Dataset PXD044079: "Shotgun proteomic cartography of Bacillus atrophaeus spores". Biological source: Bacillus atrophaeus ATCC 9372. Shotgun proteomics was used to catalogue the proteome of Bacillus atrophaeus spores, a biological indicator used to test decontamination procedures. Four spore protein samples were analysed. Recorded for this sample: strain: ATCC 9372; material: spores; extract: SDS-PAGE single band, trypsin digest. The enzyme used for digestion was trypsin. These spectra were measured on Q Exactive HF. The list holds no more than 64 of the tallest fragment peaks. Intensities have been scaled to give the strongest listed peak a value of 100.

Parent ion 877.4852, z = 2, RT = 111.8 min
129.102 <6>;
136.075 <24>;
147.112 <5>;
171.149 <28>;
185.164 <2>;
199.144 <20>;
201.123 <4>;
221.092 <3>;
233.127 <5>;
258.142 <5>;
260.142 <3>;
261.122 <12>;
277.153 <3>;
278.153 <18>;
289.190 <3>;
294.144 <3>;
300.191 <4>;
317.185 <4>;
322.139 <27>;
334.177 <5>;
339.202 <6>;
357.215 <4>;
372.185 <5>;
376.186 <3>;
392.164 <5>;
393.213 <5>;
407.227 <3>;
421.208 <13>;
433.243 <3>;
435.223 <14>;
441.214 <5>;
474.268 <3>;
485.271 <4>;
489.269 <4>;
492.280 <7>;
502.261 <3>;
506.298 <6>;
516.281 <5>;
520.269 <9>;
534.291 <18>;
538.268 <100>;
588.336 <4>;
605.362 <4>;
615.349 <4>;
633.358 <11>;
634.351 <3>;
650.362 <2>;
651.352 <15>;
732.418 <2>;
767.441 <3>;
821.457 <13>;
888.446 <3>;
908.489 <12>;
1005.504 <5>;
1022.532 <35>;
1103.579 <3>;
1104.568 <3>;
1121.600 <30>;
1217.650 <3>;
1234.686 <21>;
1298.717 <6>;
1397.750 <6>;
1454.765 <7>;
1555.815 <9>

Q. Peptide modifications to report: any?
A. Negative.

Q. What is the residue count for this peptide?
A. It contains 16 residues.

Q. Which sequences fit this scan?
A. VVTGYLVNSGLLPYMK 0.99

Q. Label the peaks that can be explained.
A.
- y1-H2O+, 129.102
- Y immonium, 136.075
- y1+, 147.112
- a2+, 171.149
- b2+, 199.144
- internal VT, 201.123
- internal GY, 221.092
- internal PY-CO, 233.127
- internal VTG, 258.142
- y2-H2O+, 260.142
- internal PY, 261.122
- internal YL, 277.153
- y2+, 278.153
- b3+, 300.191
- internal TGY, 322.139
- internal GYL, 334.177
- b4-H2O+, 339.202
- b4+, 357.215
- internal NSGL, 372.185
- internal PYM, 392.164
- internal VTGY, 421.208
- internal GYLV, 433.243
- internal TGYL, 435.223
- y3+, 441.214
- b5-H2O+, 502.261
- y4+, 538.268
- a6+, 605.362
- b6-H2O+, 615.349
- b6+, 633.358
- y5+, 651.352
- y7+, 821.457
- y8+, 908.489
- y9-NH3+, 1005.504
- y9+, 1022.532
- y10-H2O+, 1103.579
- y10-NH3+, 1104.568
- y10+, 1121.600
- y11-NH3+, 1217.650
- y11+, 1234.686
- y12+, 1397.750
- y13+, 1454.765
- y14+, 1555.815

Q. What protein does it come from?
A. Aconitate hydratase (BATR1942_07030, A0ABM5LX00), residues 489 to 504.

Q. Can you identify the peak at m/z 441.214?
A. The signal at m/z 441.214 is annotated y3+: the last 3 residues (YMK), charge 1+.

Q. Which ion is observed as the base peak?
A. m/z: 538.268 | Ion: y4+ | Description: the last 4 residues (PYMK), charge 1+

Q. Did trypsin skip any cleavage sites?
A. No site was missed.